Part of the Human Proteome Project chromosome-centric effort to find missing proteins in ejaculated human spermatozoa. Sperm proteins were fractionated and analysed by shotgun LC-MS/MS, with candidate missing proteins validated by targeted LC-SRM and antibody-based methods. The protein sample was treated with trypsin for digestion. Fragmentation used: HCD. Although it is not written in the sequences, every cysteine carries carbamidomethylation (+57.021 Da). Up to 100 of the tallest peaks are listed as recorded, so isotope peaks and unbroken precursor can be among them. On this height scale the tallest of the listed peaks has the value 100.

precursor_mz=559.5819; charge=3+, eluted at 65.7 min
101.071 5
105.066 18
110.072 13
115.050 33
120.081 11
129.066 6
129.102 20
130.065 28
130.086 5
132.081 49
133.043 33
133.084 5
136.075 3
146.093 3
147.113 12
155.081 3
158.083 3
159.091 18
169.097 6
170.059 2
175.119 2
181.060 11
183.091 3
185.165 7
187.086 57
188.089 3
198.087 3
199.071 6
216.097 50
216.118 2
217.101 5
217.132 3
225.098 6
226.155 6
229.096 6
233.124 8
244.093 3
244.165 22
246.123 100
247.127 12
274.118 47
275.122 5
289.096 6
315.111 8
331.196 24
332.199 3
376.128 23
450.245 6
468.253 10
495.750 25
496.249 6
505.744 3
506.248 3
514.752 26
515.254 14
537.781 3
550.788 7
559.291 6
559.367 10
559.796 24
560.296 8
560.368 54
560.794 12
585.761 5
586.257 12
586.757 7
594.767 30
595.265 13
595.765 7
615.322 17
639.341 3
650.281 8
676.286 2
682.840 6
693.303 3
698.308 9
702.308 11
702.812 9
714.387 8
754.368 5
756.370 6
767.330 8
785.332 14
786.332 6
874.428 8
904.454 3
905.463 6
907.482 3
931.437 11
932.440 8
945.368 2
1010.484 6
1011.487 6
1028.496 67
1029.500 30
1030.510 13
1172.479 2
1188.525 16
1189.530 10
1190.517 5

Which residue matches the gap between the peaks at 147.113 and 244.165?
The observed gap, 97.052, agrees with the residue mass of proline (P), 97.053.

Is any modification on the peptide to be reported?
No modifications to list.

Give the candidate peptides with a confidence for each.
SWSQCPGCVFHSPK [0.99]

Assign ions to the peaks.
{"101.07": "imm. Q", "110.07": "imm. H", "120.08": "imm. F", "129.10": "y1-18", "130.09": "y1-17", "133.04": "imm. C(cam)", "147.11": "y1", "155.08": "PG internal", "159.09": "imm. W", "198.09": "SQ-18 internal", "216.10": "SQ internal", "217.10": "SQ internal isotope", "225.10": "HS internal", "226.16": "y2-18", "244.17": "y2", "246.12": "a2", "247.13": "a2 isotope", "274.12": "b2", "275.12": "b2 isotope", "289.10": "QC internal", "315.11": "CPG internal", "331.20": "y3", "332.20": "y3 isotope", "376.13": "SQC internal", "450.25": "y4-18", "468.25": "y4", "505.74": "y9-18^2+", "506.25": "y9-18^2+ isotope", "514.75": "y9^2+", "515.25": "y9^2+ isotope", "585.76": "y10-18^2+", "586.26": "y10-17^2+", "586.76": "y10-17^2+ isotope", "594.77": "y10^2+", "595.27": "y10^2+ isotope", "595.77": "y10^2+ 2nd isotope", "615.32": "y5", "650.28": "y11-17^2+", "693.30": "y12-18^2+", "698.31": "PGCVFH internal", "702.31": "y12^2+", "702.81": "y12^2+ isotope", "714.39": "y6", "874.43": "y7", "931.44": "y8", "932.44": "y8 isotope", "1010.48": "y9-18", "1011.49": "y9-18 isotope", "1028.50": "y9", "1029.50": "y9 isotope", "1030.51": "y9 2nd isotope", "1188.53": "y10", "1189.53": "y10 isotope"}

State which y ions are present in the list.
y1, y2, y3, y4, y5, y6, y7, y8, y9, y10 and y12.